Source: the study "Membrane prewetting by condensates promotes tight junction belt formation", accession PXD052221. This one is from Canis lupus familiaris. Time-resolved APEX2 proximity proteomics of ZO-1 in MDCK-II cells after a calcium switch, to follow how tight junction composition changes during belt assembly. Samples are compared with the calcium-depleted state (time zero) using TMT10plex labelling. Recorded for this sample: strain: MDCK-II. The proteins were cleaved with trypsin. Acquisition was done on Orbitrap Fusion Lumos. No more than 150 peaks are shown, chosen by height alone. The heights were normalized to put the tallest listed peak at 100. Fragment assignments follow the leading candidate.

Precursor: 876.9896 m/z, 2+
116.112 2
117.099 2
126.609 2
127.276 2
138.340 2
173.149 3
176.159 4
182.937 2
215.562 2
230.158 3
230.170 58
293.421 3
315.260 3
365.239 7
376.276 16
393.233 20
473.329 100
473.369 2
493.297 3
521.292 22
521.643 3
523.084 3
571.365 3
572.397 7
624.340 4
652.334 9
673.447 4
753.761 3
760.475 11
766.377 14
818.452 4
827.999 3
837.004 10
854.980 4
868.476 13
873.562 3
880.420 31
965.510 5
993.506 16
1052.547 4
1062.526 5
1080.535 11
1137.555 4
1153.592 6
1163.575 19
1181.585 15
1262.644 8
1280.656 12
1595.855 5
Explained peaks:
cleaved tag 230.170
a1 365.239
y1 376.276
b1 393.233
y2 473.329
a2 493.297
b2 521.292
y3 572.397
a3 624.340
b3 652.334
y4 673.447
y5 760.475
b4 766.377
parent-NH3++ 868.476
y6 873.562
b5 880.420
a6 965.510
b6 993.506
a7 1052.547
b7-H2O 1062.526
b7 1080.535
a8 1153.592
b8-H2O 1163.575
b8 1181.585
b9-H2O 1262.644
b9 1280.656
Call: [+229.1629]-YQMNNLSTVPK[+229.1629] (confidence 0.99)
Mods: a TMT 6/10/11-plex tag on the N-terminus and a TMT 6/10/11-plex tag on K11
Intensity explained: 85%
Protein match: Tight junction protein 1 (TJP1, O97758)
Residues: 1603-1613
Observed mass: 1751.965 Da